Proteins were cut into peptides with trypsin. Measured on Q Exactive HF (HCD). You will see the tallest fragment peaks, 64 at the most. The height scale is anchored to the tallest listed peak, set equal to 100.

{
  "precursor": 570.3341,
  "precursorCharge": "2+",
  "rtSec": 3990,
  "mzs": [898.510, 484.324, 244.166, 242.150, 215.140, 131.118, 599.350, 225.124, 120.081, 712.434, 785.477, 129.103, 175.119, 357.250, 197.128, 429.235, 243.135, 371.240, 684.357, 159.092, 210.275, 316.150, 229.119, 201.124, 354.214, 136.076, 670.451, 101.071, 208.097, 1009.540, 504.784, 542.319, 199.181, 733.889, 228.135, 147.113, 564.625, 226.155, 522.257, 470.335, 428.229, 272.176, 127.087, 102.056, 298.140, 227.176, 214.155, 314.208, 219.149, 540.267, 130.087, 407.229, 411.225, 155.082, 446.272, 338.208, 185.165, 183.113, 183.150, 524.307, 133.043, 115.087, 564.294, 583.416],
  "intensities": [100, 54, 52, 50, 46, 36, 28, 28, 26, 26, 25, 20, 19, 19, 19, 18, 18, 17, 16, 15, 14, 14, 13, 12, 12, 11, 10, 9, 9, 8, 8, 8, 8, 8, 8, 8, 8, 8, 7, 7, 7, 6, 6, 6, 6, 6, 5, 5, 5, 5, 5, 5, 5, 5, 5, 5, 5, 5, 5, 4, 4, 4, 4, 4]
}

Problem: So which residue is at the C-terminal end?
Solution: R, arginine.

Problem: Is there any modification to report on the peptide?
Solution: No reportable modification.

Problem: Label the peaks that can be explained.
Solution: immonium Q = 101.071; immonium W = 159.092; y1 = 175.119; a2 = 214.155; b2-NH3 = 225.124; b2 = 242.150; y3-NH3 = 354.214; y3 = 371.240; b3 = 428.229; y4 = 484.324; y8-H2O²⁺ = 504.784; y5 = 599.350; y6 = 712.434; y7 = 898.510; y8-NH3 = 1009.540

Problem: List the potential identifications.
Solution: LQWLDLPVR
How sure: 99%